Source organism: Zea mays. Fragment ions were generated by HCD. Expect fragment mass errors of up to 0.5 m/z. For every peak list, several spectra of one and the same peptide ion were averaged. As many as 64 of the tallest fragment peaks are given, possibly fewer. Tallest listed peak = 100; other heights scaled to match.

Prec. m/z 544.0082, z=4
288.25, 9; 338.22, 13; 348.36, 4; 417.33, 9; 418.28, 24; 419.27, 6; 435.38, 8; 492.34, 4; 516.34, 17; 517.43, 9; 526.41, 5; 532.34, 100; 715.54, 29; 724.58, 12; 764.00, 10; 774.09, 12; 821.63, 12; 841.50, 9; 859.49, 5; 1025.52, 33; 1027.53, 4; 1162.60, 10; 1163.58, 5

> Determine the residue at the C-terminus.
Arginine [R].

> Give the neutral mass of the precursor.
Computed: 2172.004 Da. Method: (m/z − 1.00728) × 4.

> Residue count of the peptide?
It contains 18 residues.

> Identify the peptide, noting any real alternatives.
RFNNPPDGLHGSWYGHYR
Confidence: 0.99

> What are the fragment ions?
y2 at 338.22, y5²⁺ at 348.36, b3 at 418.28, b3 isotope at 419.27, y4 or b4 at 532.34, y12-H2O²⁺ at 715.54, y12²⁺ at 724.58, y13-H2O²⁺ at 764.00, y14²⁺ or b14²⁺ at 821.63, b7 at 841.50, y8 at 1025.52, y9 at 1162.60, y9 isotope at 1163.58

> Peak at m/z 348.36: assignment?
For m/z 348.36, the assignment is y5²⁺: the last 5 residues (YGHYR), charge 2+.